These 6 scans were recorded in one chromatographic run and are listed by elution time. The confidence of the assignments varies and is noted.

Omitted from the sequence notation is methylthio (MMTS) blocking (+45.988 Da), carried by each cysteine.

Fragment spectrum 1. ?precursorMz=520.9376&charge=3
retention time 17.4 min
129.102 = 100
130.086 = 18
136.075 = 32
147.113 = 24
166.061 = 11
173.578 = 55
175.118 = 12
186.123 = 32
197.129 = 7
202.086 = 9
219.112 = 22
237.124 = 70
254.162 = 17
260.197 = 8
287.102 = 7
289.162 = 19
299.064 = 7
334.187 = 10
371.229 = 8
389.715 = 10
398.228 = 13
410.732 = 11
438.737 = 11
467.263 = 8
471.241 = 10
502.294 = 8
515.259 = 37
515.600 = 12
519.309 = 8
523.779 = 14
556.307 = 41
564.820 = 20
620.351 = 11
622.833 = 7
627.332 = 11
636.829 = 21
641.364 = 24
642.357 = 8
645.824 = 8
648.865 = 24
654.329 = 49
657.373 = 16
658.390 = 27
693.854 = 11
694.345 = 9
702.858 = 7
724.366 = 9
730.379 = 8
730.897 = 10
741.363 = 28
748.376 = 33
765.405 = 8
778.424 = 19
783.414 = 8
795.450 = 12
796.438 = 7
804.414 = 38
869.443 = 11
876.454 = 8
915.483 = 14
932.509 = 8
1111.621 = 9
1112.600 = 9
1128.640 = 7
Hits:
1) PRPQGQRPEPENR, 80%
Assignments:
y11++	654.33
y4	515.26
b11++	636.83
y2	289.16
b2	254.16
b9++	523.78
y1	175.12
b12++	693.85
b7++	410.73
b3-NH3	334.19

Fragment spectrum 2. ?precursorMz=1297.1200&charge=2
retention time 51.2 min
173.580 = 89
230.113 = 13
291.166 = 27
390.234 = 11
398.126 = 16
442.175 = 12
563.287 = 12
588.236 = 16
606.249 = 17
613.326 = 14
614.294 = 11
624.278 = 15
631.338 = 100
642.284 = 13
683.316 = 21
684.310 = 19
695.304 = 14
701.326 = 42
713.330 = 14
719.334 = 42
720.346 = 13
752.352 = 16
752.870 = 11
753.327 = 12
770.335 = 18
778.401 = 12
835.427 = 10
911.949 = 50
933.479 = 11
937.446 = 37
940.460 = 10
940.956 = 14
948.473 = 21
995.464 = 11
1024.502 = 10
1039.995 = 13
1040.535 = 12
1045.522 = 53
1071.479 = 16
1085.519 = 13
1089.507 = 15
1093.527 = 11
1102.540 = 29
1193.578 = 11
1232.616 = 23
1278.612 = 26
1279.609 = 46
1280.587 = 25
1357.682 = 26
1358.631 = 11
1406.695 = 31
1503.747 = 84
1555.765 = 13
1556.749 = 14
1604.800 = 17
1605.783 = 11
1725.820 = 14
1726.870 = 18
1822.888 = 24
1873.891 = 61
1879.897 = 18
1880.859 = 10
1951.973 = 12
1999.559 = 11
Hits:
1) SMGTTQLPGDTPPPSTTSSTLASETK as its M+1 isotope, 60%
Assignments:
y6-NH3	631.34
y15	1503.75
y19	1873.89
b7-H2O	701.33
b7	719.33
y19++	937.45
y14	1406.70
b6	606.25
y16	1604.80
b11-H2O	1071.48
b6-H2O	588.24
y10	1024.50

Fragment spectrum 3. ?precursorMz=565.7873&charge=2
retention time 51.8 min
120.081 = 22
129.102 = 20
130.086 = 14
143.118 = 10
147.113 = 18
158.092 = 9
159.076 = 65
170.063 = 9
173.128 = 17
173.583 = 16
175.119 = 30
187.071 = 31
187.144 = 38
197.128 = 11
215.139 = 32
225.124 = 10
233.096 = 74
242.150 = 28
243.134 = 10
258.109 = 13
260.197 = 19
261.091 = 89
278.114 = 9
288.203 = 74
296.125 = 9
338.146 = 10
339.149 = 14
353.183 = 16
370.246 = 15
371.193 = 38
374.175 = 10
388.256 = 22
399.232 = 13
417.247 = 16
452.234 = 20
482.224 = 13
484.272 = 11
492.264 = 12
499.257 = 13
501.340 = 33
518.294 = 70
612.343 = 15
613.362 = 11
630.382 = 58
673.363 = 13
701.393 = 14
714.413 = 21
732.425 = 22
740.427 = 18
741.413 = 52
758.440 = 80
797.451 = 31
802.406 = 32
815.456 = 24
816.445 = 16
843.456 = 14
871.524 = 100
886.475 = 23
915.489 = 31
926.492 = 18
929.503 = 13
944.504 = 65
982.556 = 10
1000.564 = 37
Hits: unassigned

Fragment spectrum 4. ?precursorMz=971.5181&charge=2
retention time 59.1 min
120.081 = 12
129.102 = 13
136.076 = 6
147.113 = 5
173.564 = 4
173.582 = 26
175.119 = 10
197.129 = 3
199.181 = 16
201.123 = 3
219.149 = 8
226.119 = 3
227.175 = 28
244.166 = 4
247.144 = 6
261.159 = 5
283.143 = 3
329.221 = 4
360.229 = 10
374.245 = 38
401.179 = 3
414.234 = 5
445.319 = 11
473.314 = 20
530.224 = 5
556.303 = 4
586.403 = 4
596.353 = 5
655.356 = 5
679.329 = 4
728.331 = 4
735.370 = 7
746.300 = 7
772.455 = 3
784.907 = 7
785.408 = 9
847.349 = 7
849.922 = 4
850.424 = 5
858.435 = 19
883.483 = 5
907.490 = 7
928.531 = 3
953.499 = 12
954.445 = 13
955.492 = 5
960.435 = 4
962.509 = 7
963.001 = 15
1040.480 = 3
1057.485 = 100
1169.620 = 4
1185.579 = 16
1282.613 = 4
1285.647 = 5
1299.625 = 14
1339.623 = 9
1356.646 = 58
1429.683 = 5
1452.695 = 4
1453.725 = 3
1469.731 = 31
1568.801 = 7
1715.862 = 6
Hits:
1) LIFVLGNKPLTSEEN[Ammonia-loss]ER, 70%
Assignments:
y9	1057.49
y12	1356.65
b3	374.25
y13	1469.73
b2	227.18
b4	473.31
y15++	858.44
a2	199.18
y10	1185.58
prec-NH3++	963.00
y11	1299.63
imm(F)	120.08
a4	445.32
internal IFV	360.23
y1	175.12
y12-NH3	1339.62
y14++ 13C	785.41
internal FV-CO	219.15
y13++	735.37
y6	746.30
prec-H2O++	962.51
y14	1568.80
y14++	784.91
y7	847.35
internal FV	247.14
y15	1715.86
y4	530.22
y15-NH3++ 13C	850.42
internal IF	261.16
y15-NH3++	849.92
y8	960.44
y11-NH3	1282.61
b5	586.40
y13-NH3	1452.70
y3	401.18

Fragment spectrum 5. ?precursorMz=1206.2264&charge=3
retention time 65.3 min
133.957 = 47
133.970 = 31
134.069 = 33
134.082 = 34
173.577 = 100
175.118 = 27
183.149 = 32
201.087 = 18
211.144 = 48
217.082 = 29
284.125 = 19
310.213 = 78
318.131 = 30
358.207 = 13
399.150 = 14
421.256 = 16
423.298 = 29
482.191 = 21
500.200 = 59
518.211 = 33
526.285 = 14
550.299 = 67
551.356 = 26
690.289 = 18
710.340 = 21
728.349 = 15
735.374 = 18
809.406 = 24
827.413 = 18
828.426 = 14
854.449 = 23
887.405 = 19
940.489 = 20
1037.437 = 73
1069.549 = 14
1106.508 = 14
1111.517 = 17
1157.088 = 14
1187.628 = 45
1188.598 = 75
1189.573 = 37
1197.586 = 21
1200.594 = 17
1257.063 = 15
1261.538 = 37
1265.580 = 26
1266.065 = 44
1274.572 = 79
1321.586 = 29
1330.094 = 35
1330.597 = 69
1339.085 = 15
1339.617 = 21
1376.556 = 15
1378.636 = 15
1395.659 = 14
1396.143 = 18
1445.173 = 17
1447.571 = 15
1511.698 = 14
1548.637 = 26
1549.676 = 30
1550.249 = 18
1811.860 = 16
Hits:
1) EATDTPIVIQ[Deamidated]PASATETTQLTADSHPSYHTDGFN, 85%
2) EATDTPIVIQPASATETTQLTADSHPSYHTDGFN as its M+1 isotope, 5%
Assignments, assuming the first:
y24++	1274.57
internal PIV	310.21
y9	1037.44
y25-NH3++	1330.60
b5-H2O	500.20
y24-NH3++	1266.07
y11	1261.54
y25-H2O++	1330.09
b5	518.21
internal TDT	318.13
internal PIVI	423.30
y14	1548.64
y24-H2O++	1265.58
b8-H2O	809.41
b7-H2O	710.34
b9	940.49
b3-H2O	284.13
b8	827.41
y6	690.29
b2	201.09
y29++	1550.25
y27++	1445.17
b7	728.35
y12	1376.56
y13	1447.57
y25++	1339.09
b4-H2O	399.15
b10	1069.55

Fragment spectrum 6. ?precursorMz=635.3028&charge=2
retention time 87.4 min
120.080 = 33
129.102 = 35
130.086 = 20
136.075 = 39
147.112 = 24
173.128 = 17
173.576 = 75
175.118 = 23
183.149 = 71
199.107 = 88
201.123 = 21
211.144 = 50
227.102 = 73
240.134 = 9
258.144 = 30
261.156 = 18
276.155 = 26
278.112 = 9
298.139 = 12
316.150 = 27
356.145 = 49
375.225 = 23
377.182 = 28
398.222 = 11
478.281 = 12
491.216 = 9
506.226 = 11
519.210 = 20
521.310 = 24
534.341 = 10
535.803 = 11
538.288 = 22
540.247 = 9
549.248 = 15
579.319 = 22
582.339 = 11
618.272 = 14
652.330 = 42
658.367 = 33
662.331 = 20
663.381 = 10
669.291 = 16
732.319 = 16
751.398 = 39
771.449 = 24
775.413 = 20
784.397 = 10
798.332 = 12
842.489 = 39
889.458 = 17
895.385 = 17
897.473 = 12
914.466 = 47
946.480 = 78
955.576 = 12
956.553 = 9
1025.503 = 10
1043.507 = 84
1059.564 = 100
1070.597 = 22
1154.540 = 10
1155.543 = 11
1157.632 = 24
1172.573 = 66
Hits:
1) PEEYVNYVEK, 99%
Assignments:
a2	199.11
y8	1043.51
b2	227.10
b3	356.15
y7	914.47
y5	652.33
imm(Y)	136.08
y6	751.40
y1-H2O	129.10
y2-H2O	258.14
internal YVN	377.18
y2	276.16
y1	147.11
y3	375.23
y4	538.29
y1-NH3	130.09
b4	519.21
b7	895.39
b6	732.32
b5	618.27
internal EYVN	506.23
y9-H2O 13C	1155.54
y9-H2O	1154.54
y8-H2O	1025.50
internal YVNY	540.25
a4	491.22

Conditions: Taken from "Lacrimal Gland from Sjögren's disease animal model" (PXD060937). The biological source of the sample is Mus musculus. Conditions of this sample: material: lacrimal gland; strain: BALB/c; health: healthy control; time: 38 weeks of age; extract: urea lysate, S-Trap tryptic digest. The enzyme used for digestion was trypsin. Fragmentation: HCD; instrument: Orbitrap Fusion ETD.